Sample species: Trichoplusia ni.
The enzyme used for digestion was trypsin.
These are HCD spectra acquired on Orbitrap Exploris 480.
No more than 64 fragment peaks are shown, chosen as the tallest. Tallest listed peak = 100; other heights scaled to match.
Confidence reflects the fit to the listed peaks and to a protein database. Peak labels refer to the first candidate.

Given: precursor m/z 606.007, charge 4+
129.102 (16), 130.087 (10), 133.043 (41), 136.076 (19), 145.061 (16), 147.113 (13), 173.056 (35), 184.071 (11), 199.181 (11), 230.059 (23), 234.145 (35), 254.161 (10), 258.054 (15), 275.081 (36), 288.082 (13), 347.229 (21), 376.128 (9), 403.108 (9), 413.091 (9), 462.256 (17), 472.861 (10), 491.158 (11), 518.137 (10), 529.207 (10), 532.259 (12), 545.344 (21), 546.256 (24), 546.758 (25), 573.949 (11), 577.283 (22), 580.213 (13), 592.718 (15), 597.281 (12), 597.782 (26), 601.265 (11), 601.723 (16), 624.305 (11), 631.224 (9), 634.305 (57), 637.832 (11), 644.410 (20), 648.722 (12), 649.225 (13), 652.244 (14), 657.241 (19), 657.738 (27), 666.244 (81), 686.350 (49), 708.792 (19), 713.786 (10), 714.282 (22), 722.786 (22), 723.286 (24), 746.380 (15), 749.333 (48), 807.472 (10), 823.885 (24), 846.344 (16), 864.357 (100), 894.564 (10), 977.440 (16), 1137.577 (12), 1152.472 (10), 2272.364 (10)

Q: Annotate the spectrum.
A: 864.357 is y8+, 666.244 is b11++, 634.305 is y6+, 749.333 is y7+, 133.043 is a1+, 275.081 is b2+, 234.145 is y2+, 173.056 is int. DG, 657.738 is b11-NH3++, 723.286 is b12++ 13C, 577.283 is y5+, 722.786 is b12++, 347.229 is y3+, 657.241 is b11-H2O++, 462.256 is y4+, 129.102 is y1-H2O+, 977.440 is y9+, 601.723 is b10++, 145.061 is int. DG-CO, 846.344 is y8-H2O+, 258.054 is b2-NH3+, 592.718 is b10-H2O++, 147.113 is y1+, 288.082 is int. DDG, 491.158 is b4+, 713.786 is b12-H2O++, 130.087 is y1-NH3+, 376.128 is b3+, 403.108 is int. DDGD

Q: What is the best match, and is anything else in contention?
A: C[Carbamidomethyl]NTDDDDKHTELIDDGDDLSK
Assignment confidence: 99%

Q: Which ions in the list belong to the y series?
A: y1, y2, y3, y4, y5, y6, y7, y8 and y9.

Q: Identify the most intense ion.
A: For m/z 864.357, the assignment is y8+: the last 8 residues (DDGDDLSK), charge 1+.

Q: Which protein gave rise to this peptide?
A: Uncharacterized protein LOC113502290 isoform X1 (LOC113502290, A0A7E5WHH4), residues 287 to 307.

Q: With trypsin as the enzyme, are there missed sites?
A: Yes, 1: after K8.